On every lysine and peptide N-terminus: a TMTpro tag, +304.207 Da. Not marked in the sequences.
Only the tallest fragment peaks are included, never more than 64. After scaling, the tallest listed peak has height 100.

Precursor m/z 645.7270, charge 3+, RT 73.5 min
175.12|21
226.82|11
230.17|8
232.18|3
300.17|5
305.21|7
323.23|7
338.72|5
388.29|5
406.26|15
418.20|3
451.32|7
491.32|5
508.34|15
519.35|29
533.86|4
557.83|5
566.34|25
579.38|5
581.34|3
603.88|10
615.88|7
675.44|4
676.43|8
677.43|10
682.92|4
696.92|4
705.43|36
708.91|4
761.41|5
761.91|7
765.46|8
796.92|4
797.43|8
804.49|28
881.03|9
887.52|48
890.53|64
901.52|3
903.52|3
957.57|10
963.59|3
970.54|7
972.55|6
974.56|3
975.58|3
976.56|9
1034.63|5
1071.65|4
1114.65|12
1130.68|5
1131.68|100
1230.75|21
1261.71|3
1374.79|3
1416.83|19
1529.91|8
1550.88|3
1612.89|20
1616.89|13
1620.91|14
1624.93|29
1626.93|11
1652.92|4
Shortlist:
#1 TLWVPALKQDR (very strong, 99%)
Chemical formula: C77[13C]14H149N19[15N]4O22
Bonds covered: 8 of 10
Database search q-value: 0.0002
Neutral mass: 1934.159 Da
Order not fixed by the main ion series: L7-K8, Q9-D10
Peak assignments: y7 (1131.68) | b3 (705.43) | b2 (519.35) | b4 (804.49) | y7^2 (566.34) | y8 (1230.75) | y1 (175.12) | y9 (1416.83) | b1 (406.26) | y7-17 (1114.65) | PALKQD internal (957.57) | a3 (677.43) | b10^2 (881.03) | y10^2 (765.46) | y10 (1529.91) | tag ion (305.21) | y8^2 (615.88) | y6 (1034.63) | LW internal (300.17) | y7-17^2 (557.83) | y9^2 (708.91) | y3 (418.20) | y5 (963.59)

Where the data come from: Digest: trypsin. The peptides were measured on Orbitrap Fusion Lumos.